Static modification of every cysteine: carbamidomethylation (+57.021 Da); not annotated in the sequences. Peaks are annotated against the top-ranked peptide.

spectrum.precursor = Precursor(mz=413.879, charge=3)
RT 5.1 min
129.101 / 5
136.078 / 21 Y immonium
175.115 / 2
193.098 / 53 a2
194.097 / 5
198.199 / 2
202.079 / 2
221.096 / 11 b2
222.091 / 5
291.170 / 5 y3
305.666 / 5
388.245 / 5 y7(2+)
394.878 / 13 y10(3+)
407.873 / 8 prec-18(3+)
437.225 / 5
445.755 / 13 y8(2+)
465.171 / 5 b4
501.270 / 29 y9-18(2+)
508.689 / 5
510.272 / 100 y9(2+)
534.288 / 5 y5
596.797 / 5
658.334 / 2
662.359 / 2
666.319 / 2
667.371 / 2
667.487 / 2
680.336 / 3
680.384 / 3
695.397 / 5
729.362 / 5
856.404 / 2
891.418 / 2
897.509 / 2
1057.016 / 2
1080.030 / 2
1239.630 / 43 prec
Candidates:
1. GYEDLKDKGSK	confident, 99%
Molecular formula: C53H86N14O20; Monoisotopic mass: 1238.6143 Da; Bonds covered: 6 of 10; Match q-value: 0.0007; Observed mass: 1238.615 Da; Order not fixed by the main ion series: L5-K6, D7-K8, G9-K11

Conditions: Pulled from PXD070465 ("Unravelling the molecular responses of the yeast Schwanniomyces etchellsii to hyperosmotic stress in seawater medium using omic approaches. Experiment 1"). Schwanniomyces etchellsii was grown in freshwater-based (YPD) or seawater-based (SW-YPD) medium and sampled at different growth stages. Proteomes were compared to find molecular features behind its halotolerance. Conditions of this sample: organism: Schwanniomyces etchellsii; strain: CECT 11406; material: yeast cells. Digestion: trypsin. The instrument was TripleTOF 6600+.